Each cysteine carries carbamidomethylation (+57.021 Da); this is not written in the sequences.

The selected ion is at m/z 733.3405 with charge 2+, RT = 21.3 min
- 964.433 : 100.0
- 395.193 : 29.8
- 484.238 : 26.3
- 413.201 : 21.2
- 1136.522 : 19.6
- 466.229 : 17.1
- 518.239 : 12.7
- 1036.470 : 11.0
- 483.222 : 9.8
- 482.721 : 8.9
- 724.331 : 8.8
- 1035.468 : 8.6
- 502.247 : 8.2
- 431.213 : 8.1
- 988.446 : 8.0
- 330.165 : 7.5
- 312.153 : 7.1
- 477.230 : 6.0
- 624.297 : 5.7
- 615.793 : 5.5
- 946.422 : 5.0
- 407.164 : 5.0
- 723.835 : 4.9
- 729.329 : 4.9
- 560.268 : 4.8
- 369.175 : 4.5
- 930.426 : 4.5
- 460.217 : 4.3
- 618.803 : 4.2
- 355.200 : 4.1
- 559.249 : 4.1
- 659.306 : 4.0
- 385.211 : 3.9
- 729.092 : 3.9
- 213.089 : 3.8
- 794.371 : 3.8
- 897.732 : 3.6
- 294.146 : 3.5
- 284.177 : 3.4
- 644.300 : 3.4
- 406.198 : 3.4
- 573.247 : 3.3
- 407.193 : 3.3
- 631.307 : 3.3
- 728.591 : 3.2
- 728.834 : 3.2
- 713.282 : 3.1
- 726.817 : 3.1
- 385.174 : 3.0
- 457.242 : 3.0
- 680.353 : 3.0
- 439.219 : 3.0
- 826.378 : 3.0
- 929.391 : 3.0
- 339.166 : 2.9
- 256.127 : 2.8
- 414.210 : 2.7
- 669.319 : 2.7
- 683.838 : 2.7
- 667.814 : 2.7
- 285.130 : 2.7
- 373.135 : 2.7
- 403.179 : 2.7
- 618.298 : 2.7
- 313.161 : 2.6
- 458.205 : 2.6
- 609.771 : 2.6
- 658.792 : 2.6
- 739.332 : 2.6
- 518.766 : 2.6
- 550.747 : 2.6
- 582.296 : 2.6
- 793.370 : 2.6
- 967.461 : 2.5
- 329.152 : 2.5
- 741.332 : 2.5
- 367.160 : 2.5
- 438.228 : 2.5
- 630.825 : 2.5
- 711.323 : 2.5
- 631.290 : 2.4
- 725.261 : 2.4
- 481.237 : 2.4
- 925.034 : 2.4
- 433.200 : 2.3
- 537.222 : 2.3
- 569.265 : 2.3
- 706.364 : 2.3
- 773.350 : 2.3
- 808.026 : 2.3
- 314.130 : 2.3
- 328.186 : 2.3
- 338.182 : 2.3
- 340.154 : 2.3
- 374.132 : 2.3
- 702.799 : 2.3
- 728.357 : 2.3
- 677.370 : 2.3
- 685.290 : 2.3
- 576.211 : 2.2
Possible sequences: {"ETVTAPQDFAGSDK": "secure, 99%"}
Calculated mass: 1464.6733 Da | Cleavages seen: 7 of 13 | Stretches of unproven order: E1-T2, P6-Q7, A10-K14
Identified fragments: 964.43: y9, 484.24: b5-H2O, 413.20: b4-H2O, 1136.52: y11, 518.24: y10++, 1036.47: y10 13C, 483.22: y9++ 13C, 482.72: y9++, 724.33: precursor-H2O++, 1035.47: y10, 502.25: b5, 431.21: b4, 330.17: b3, 312.15: b3-H2O, 477.23: y5, 624.30: y6, 946.42: y9-H2O, 559.25: int. PQDFA, 213.09: b2-H2O, 618.30: y12++, 739.33: y7

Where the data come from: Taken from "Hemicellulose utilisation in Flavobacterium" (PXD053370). The sample material stems from Flavobacterium sp. F52. Recorded for this sample: strain: DSM2064 (UW101); material: whole cells; medium: minimal A medium with xyloglucan. Proteolysis was carried out with trypsin. Spectra were acquired on Orbitrap Fusion.